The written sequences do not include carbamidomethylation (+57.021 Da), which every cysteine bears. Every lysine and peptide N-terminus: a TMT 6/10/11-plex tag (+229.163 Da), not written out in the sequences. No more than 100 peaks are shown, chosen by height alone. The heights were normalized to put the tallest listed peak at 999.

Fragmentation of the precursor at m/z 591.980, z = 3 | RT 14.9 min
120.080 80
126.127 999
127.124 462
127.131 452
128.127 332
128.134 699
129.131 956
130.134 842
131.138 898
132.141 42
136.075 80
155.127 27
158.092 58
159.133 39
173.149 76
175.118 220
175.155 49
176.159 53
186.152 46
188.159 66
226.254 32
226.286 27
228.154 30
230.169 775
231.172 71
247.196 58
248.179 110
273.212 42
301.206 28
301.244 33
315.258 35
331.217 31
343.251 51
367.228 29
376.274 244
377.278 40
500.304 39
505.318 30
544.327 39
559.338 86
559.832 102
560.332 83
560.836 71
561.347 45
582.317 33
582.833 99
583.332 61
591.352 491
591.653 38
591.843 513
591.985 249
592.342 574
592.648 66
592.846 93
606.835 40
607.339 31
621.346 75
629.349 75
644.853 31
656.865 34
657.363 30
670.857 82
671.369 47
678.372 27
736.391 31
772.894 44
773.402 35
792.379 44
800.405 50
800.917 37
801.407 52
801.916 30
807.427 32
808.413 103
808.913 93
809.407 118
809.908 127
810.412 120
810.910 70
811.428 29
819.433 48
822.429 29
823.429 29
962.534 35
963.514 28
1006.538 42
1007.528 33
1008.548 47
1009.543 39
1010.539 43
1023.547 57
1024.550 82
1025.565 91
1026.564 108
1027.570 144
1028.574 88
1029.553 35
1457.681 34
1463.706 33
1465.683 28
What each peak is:
reporter	126.127
reporter	127.124
reporter	127.131
reporter	128.127
reporter	128.134
reporter	129.131
reporter	130.134
reporter	131.138
reporter 13C	132.141
y1-NH3	158.092
y1	175.118
intact tag	230.169
intact tag 13C	231.172
b1	367.228
b6²⁺	606.835
b6²⁺ 13C	607.339
b7²⁺	670.857
b8²⁺	736.391
y6	792.379
b9²⁺	800.405
Leading candidate: HEKETEQMQR [very likely]
Formula: C68[13C]8H126N20[15N]2O24S | Calculated monoisotopic mass: 1772.9245 Da | Explained intensity: 53% | Bonds covered: 6 of 9 | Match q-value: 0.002 | Source protein: STE20-like serine/threonine-protein kinase (SLK, Q9H2G2) | Species: Homo sapiens | Measured neutral mass: 1772.918 Da

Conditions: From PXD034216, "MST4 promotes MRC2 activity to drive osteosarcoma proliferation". Sample source (organism): Homo sapiens. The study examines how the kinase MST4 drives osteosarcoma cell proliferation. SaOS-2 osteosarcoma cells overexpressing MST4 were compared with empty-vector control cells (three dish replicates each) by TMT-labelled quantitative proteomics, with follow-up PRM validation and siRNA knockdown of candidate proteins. Recorded for this sample: strain: SaOS-2; material: osteosarcoma cells; tmt mix: MST4 overexpression and empty vector control, three replicates each. The proteins had been digested by trypsin. Fragment spectra were generated by HCD and measured on Orbitrap Fusion.